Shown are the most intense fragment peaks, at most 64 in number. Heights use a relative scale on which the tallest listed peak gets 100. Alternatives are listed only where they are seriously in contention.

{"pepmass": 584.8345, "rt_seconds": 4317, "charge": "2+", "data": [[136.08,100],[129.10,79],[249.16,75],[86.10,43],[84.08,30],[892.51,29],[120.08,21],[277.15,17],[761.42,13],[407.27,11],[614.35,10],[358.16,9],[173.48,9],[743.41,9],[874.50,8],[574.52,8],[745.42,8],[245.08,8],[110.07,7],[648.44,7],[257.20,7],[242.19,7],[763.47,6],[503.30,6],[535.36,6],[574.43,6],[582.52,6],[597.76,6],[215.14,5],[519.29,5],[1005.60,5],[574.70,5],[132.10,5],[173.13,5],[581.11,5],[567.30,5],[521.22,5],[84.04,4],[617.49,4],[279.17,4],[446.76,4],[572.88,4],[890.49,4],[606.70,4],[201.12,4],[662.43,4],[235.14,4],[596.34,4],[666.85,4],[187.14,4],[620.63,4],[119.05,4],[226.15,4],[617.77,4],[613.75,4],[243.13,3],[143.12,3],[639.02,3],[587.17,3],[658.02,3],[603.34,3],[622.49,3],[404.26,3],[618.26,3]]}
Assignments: {"y1 +L": 132.10, "y2 +F": 279.17, "y3 +K": 407.27, "y4 +K": 535.36, "y5 +L": 648.44, "y6 +D": 763.47, "y7 +E": 892.51, "y7++": 446.76, "y8 +I": 1005.60, "y8++": 503.30, "b2 +YI": 277.15, "b4 +ED": 521.22, "b7 +LKK": 890.49, "b8++ +F": 519.29, "y7-H2O": 874.50, "a2": 249.16, "int IE-CO": 215.14, "int LK": 242.19, "int IE": 243.13, "int ED": 245.08, "int KK": 257.20, "int IED": 358.16, "int KKF": 404.26, "E-H2O immonium": 84.04, "K-NH3 immonium": 84.08, "L/I immonium": 86.10, "F immonium": 120.08, "Y immonium": 136.08}
Peptide call: YIEDLKKFL [firm, 99%]
Mods: none | Molecular formula: C57H89N11O15 | Monoisotopic mass: 1167.6540 Da | Error: +0.4 ppm | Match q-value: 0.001 | From protein: Sodium/potassium-transporting ATPase subunit beta-3 (ATP1B3, P54709) | Location: 106-114 | Stretches of unproven order: none

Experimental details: The sample was taken from Homo sapiens. The analysis was done without digesting the sample with a protease. Run on Orbitrap Fusion, fragmented with HCD.